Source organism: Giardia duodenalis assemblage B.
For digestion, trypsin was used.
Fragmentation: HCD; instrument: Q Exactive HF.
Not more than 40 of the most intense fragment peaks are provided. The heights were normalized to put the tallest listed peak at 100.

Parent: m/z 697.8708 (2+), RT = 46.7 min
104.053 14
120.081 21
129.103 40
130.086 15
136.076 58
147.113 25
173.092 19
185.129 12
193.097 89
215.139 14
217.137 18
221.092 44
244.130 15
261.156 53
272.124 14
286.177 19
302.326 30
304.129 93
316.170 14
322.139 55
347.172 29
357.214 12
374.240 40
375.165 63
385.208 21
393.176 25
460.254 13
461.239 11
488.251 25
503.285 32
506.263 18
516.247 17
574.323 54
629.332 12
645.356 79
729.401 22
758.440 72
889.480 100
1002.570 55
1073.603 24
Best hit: GYTALMIAAELNK
Probability correct: 0.99
Modifications: none
Elemental formula: C62H103N15O19S
Theoretical neutral mass: 1393.7275 Da
Precursor mass error: -0.4 ppm
Share of listed intensity explained: 86%
Bond coverage: 11 of 12
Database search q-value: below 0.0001
Observed mass: 1393.727 Da
Order not fixed by the main ion series: G1-Y2
Ion assignments: 104.053 imm(M), 129.103 y1-H2O, 130.086 y1-NH3, 136.076 imm(Y), 147.113 y1, 173.092 int(TA), 185.129 int(AL), 193.097 a2, 221.092 b2, 244.130 y2-NH3, 261.156 y2, 272.124 int(AAE), 286.177 int(TAL), 304.129 b3-H2O, 316.170 int(ALM), 322.139 b3, 357.214 y3-NH3, 374.240 y3, 375.165 b4-H2O, 385.208 int(IAAE), 393.176 b4, 488.251 b5-H2O, 503.285 y4, 506.263 b5, 574.323 y5, 645.356 y6, 758.440 y7, 889.480 y8, 1002.570 y9, 1073.603 y10